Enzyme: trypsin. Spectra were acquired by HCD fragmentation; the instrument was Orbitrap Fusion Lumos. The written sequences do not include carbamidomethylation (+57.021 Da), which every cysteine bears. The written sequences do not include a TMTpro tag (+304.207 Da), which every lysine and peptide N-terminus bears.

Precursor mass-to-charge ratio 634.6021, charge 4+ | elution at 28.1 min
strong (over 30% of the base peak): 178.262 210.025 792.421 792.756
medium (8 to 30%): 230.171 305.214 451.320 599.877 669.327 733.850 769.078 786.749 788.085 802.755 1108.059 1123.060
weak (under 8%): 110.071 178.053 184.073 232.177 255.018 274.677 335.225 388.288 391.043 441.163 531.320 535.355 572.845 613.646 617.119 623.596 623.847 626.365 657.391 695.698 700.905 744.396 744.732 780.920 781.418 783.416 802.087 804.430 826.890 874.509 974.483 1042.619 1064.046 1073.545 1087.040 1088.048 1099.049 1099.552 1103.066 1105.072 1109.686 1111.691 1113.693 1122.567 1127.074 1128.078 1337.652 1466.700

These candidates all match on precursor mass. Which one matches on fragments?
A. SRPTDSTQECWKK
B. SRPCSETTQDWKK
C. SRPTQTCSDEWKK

Answer: C

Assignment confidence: 99%
Interpreted peaks:
b2(2+)	274.677
intact tag	305.214
y1	451.320
b2-NH3	531.320
y3(2+)	535.355
y4(2+)	599.877
y5(2+)	657.391
b9(2+)	669.327
b12(3+)	695.698
y6(2+)	700.905
b10(2+)	733.850
y7(2+)	780.920
y7(2+) iso1	781.418
b11(2+)	826.890
b5	874.509
b9	1337.652
b10	1466.700